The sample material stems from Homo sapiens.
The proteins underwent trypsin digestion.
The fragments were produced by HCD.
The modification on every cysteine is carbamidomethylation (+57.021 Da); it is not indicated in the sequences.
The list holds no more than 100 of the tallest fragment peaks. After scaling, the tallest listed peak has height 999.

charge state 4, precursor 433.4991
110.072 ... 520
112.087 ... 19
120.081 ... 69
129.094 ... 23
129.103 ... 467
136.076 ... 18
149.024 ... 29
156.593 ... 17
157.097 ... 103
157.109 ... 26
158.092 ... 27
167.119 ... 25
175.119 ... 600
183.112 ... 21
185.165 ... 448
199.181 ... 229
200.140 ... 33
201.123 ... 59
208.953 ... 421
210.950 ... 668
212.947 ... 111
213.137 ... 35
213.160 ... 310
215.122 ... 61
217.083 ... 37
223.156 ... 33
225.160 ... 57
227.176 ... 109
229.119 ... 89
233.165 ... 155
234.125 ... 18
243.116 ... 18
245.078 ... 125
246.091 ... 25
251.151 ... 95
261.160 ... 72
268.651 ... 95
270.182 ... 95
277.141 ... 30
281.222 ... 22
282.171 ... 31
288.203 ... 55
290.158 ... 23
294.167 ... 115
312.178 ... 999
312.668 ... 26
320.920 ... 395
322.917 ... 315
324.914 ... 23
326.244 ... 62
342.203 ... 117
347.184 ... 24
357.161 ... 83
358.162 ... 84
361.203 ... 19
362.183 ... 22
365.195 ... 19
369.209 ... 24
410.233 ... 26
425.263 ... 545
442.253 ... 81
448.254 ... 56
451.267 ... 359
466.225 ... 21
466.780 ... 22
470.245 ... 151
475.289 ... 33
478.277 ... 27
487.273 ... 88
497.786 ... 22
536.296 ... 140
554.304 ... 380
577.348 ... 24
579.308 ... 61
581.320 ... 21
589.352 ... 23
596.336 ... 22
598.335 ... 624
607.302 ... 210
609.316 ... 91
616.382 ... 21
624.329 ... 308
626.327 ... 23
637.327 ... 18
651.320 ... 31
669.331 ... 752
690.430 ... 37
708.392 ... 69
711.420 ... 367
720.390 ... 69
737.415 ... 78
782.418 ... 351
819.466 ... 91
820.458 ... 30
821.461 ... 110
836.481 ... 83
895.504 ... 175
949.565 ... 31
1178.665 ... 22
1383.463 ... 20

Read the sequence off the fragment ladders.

The uncharged mass of the precursor at m/z 433.4991 (4+) is 1729.967 Da.

Reading from the C-terminal end, the y series starts at water plus a proton (19.018):
y1 175.119: +156.101 = R
y2 312.178: +137.059 = H
y3 425.263: +113.085 = L/I
y4 554.304: +129.041 = E
y5 669.331: +115.027 = D
y6 782.418: +113.087 = L/I
y7 895.504: +113.086 = L/I
From the last y ion up to MH+: 835.47 = a gap, left open

b series, reading in from the N-terminus, initial value a proton (1.007):
b(n) 487.273: +486.266 = a gap, left open
b(n) 624.329: +137.056 = H
b(n) 737.415: +113.086 = L/I
b(n) 836.481: +99.066 = V
b(n) 949.565: +113.084 = L/I

Partial sequence: <gap 486.266>HLVLLDELHR. I and L are not distinguished.

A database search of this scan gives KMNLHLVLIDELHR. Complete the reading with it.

486.266 Da is KMNL, whose residues add up to 486.262.
Total: 1729.966 Da calculated, 1729.967 Da from the precursor.

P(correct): 0.99
Annotation: 175.119 [y1]; 312.178 [y2]; 156.593 [y2++]; 425.263 [y3]; 213.137 [y3++]; 554.304 [y4]; 669.331 [y5]; 782.418 [y6]; 895.504 [y7]; 448.254 [y7++]; 497.786 [y8++]; 487.273 [b4]; 624.329 [b5]; 312.668 [b5++]; 737.415 [b6]; 369.209 [b6++]; 836.481 [b7]; 949.565 [b8]; 475.289 [b8++]; 157.109 [y1-H2O]; 158.092 [y1-NH3]; 294.167 [y2-H2O]; 536.296 [y4-H2O]; 268.651 [y4-H2O++]; 651.320 [y5-H2O]; 243.116 [b2-NH3]; 357.161 [b3-NH3]; 470.245 [b4-NH3]; 607.302 [b5-NH3]; 720.390 [b6-NH3]; 410.233 [b7-NH3++]; 596.336 [a5]; 185.165 [internal-LV-CO]; 199.181 [internal-LI-CO]; 201.123 [internal-ID-CO]; 213.160 [internal-LV]; 217.083 [internal-DE-CO]; 223.156 [internal-LH-CO]; 227.176 [internal-LI]; 229.119 [internal-ID]; 245.078 [internal-DE]; 246.091 [internal-MN]; 251.151 [internal-LH]; 326.244 [internal-LVL]; 342.203 [internal-LID]; 358.162 [internal-IDE]; 365.195 [internal-NLH]; 478.277 [internal-NLHL]; 110.072 [imm. H]; 112.087 [imm. R-NH3]